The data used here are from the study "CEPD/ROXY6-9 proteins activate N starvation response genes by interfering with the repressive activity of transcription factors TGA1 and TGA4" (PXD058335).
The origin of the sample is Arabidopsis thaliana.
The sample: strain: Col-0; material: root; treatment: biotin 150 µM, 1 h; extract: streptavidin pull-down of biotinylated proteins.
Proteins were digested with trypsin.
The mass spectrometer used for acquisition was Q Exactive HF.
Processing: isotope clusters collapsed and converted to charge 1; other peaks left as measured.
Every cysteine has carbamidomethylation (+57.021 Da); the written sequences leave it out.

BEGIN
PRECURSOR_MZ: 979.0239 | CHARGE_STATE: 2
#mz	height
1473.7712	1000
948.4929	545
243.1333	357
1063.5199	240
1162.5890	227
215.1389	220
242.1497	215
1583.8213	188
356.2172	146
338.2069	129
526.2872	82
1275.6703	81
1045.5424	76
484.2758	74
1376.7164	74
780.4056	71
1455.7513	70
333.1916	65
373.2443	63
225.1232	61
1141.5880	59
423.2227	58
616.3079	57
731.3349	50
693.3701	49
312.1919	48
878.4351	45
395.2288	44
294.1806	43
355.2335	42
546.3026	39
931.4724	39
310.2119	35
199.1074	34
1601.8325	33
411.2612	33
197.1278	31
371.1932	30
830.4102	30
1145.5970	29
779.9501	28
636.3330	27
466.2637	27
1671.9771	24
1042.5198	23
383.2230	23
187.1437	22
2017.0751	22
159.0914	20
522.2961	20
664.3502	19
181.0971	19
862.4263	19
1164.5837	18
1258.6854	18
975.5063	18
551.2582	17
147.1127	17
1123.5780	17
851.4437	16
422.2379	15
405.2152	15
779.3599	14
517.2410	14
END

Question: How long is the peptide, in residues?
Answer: Peptide length = 17 residues.

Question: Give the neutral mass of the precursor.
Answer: Neutral mass: 1956.033 Da; formula: (m/z − 1.00728) × 2.

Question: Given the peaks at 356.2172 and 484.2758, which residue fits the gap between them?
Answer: The spacing of 128.0586 matches glutamine (Q), whose residue mass is 128.0586.

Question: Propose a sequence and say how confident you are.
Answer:
1. EIIQPTIVDPASFNVWK - secure, 99%

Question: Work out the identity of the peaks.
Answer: 147.1127 y1+, 333.1916 y2+, 546.3026 y4+, 693.3701 y5+, 780.4056 y6+, 851.4437 y7+, 948.4929 y8+, 1063.5199 y9+, 1162.5890 y10+, 1275.6703 y11+, 1376.7164 y12+, 1473.7712 y13+, 1601.8325 y14+, 243.1333 b2+, 356.2172 b3+, 484.2758 b4+, 931.4724 y8-NH3+, 1455.7513 y13-H2O+, 1583.8213 y14-H2O+, 225.1232 b2-H2O+, 338.2069 b3-H2O+, 466.2637 b4-H2O+, 215.1389 a2+, 181.0971 internal-PT-H2O, 199.1074 internal-PT, 242.1497 internal-IQ, 294.1806 internal-PTI-H2O, 312.1919 internal-PTI, 355.2335 internal-IIQ, 411.2612 internal-PTIV, 517.2410 internal-PASFN, 526.2872 internal-PTIVD, 616.3079 internal-PASFNV, 159.0914 imm. W

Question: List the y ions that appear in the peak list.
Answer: y1, y2, y4, y5, y6, y7, y8, y9, y10, y11, y12, y13 and y14.

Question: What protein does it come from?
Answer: Methylenetetrahydrofolate reductase (NADH) 2 (MTHFR2, O80585), residues 524 to 540; it is shared, with other genes numbering 3.